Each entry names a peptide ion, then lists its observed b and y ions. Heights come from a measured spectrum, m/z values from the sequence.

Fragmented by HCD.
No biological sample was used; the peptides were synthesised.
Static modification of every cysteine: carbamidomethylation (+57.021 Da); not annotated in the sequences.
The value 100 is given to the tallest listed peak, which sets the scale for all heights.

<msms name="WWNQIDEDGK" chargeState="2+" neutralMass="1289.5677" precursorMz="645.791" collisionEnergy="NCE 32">
<mz>147.113 204.134 319.161 373.166 448.204 487.209 563.231 615.267 676.315 728.352 804.373 918.416 1104.496 1144.469</mz>
<int>7 35 24 23 28 6 63 4 35 1 16 100 32 18</int>
<annotation>"y(1)" "y(2)" "y(3)" "b(2)" "y(4)" "b(3)" "y(5)" "b(4)" "y(6)" "b(5)" "y(7)" "y(8)" "y(9)" "b(9)"</annotation>
</msms>

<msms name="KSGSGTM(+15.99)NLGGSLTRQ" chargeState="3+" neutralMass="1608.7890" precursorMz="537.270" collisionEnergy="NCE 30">
<mz>147.076 259.158 303.178 333.150 360.188 390.171 404.225 446.713 475.224 517.309 604.341 661.363 665.292 718.384 732.367 779.335 831.468 892.419 945.511</mz>
<int>6 2 3 4 1 14 16 7 2 11 8 24 12 100 2 36 4 2 2</int>
<annotation>"y(1)" "y(4)(2+)" "y(2)" "b(7)(2+)" "b(4)" "b(8)(2+)" "y(3)" "b(9)(2+)" "b(10)(2+)" "y(4)" "y(5)" "y(6)" "b(7)" "y(7)" "b(15)(2+)" "b(8)" "y(8)" "b(9)" "y(9)"</annotation>
</msms>

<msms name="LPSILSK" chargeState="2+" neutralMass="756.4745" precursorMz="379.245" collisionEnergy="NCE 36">
<mz>147.113 211.144 234.145 298.176 322.703 347.229 411.260 460.313 547.345 644.398</mz>
<int>35 10 100 61 22 65 12 16 60 23</int>
<annotation>"y(1)" "b(2)" "y(2)" "b(3)" "y(6)(2+)" "y(3)" "b(4)" "y(4)" "y(5)" "y(6)"</annotation>
</msms>

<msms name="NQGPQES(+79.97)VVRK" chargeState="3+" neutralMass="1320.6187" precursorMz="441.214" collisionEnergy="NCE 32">
<mz>147.113 243.109 300.130 303.214 402.282 501.351 511.755 540.266 668.349</mz>
<int>100 70 18 56 83 26 68 29 34</int>
<annotation>"y(1)" "b(2)" "b(3)" "y(2)" "y(3)" "y(4)" "y(8)(2+)" "y(9)(2+)" "y(5)"</annotation>
</msms>

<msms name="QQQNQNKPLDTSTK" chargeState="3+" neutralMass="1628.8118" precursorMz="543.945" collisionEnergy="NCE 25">
<mz>257.124 381.206 436.240 445.253 502.275 551.267 566.304 597.797 623.325 664.351 687.355 751.384 761.404</mz>
<int>10 35 20 15 30 20 20 5 75 10 65 5 100</int>
<annotation>"b(2)" "y(7)(2+)" "y(4)" "y(8)(2+)" "y(9)(2+)" "y(5)" "y(10)(2+)" "b(10)(2+)" "y(11)(2+)" "y(6)" "y(12)(2+)" "y(13)(2+)" "y(7)"</annotation>
</msms>

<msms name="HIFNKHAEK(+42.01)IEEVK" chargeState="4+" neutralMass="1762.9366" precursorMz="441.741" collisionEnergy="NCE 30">
<mz>147.113 246.181 251.150 375.224 383.205 389.211 398.219 418.235 420.900 424.730 489.251 504.266 505.272 512.262 574.304 617.350 626.848 630.846 640.357 695.367 759.889 787.456 977.495</mz>
<int>50 55 53 14 42 6 5 11 2 18 37 68 16 4 100 26 2 13 7 6 2 2 2</int>
<annotation>"y(1)" "y(2)" "b(2)" "y(3)" "b(9)(3+)" "b(6)(2+)" "b(3)" "y(10)(3+)" "b(10)(3+)" "b(7)(2+)" "b(8)(2+)" "y(4)" "y(12)(3+)" "b(4)" "b(9)(2+)" "y(5)" "y(10)(2+)" "b(10)(2+)" "b(5)" "b(11)(2+)" "b(12)(2+)" "y(6)" "b(8)"</annotation>
</msms>

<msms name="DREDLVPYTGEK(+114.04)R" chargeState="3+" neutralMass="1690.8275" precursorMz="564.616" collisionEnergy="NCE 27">
<mz>175.119 302.164 352.688 364.682 413.209 417.257 482.746 516.205 532.280 546.299 603.321 629.289 704.369 728.357 867.432 964.485 988.473</mz>
<int>3 1 5 3 7 5 63 12 2 3 25 53 43 100 18 36 6</int>
<annotation>"y(1)" "y(4)(2+)" "y(5)(2+)" "b(6)(2+)" "b(7)(2+)" "y(2)" "y(7)(2+)" "b(4)" "y(8)(2+)" "y(3)" "y(4)" "b(5)" "y(5)" "b(6)" "y(6)" "y(7)" "b(8)"</annotation>
</msms>

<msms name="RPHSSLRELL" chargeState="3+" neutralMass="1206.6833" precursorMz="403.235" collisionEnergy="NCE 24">
<mz>132.102 196.114 239.630 245.186 254.161 283.146 391.220 409.243 417.738 477.772 482.260 526.298 530.330 538.802 565.284 643.414 730.446 817.478</mz>
<int>23 17 12 2 92 5 44 6 2 100 21 1 8 52 2 16 27 30</int>
<annotation>"y(1)" "b(3)(2+)" "b(4)(2+)" "y(2)" "b(2)" "b(5)(2+)" "b(3)" "y(7)(2+)" "b(7)(2+)" "y(8)(2+)" "b(8)(2+)" "y(9)(2+)" "y(4)" "b(9)(2+)" "b(5)" "y(5)" "y(6)" "y(7)"</annotation>
</msms>

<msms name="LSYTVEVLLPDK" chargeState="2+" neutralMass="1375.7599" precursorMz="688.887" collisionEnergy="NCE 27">
<mz>147.113 201.123 262.140 359.193 364.187 456.774 465.234 472.277 564.303 585.361 588.829 684.429 693.345 792.414 813.472 905.498 912.540 1013.588 1018.582 1176.651 1263.683</mz>
<int>7 32 6 100 5 2 11 38 5 21 10 21 2 8 66 11 55 78 5 39 31</int>
<annotation>"y(1)" "b(2)" "y(2)" "y(3)" "b(3)" "y(8)(2+)" "b(4)" "y(4)" "b(5)" "y(5)" "y(10)(2+)" "y(6)" "b(6)" "b(7)" "y(7)" "b(8)" "y(8)" "y(9)" "b(9)" "y(10)" "y(11)"</annotation>
</msms>